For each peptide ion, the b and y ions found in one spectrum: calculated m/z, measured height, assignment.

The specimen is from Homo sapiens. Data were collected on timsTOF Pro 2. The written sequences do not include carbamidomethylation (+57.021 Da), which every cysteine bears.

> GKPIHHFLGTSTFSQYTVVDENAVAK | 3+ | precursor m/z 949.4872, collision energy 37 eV
218.150 85 y2
423.222 100 y8++
533.319 48 b5
712.378 59 b13++
746.368 48 y7
785.891 53 y14++
817.447 35 b7
845.436 15 y8
901.455 95 b16++
944.505 44 y9
951.979 79 b17++
1001.513 42 b18++
1045.552 44 y10
1051.047 56 b19++
1108.560 39 b20++
1175.632 55 b11
1208.616 14 y11
1510.780 37 b14

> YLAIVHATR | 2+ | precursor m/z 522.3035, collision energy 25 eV
348.192 24 b3
484.263 100 y4
560.344 44 b5
583.331 62 y5
696.415 73 y6
697.403 62 b6
767.452 91 y7
768.440 27 b7
869.488 44 b8
880.536 18 y8

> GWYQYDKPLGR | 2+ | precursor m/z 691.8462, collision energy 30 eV
442.277 74 y4
570.372 67 y5
685.399 100 y6
813.320 49 b6
848.462 83 y7
941.415 90 b7
976.521 18 y8
1139.584 62 y9

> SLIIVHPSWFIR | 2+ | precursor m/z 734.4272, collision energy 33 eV
427.292 100 b4
435.271 89 y3
526.360 53 b5
621.351 33 y4
663.419 46 b6
805.436 94 y6
847.504 75 b8
942.494 71 y7
1041.563 50 y8
1154.647 66 y9

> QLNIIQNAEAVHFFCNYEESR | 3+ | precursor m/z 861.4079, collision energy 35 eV
356.193 18 b3
469.277 66 b4
582.361 56 b5
666.357 71 b12++
694.788 78 y10++
779.841 100 y12++
797.342 42 y6
844.362 65 y13++
879.881 67 y14++
936.902 30 y15++
957.373 94 y7
1000.931 64 y16++
1057.473 80 y17++
1171.037 73 y19++
1227.579 57 y20++
1251.510 19 y9
1487.637 50 y11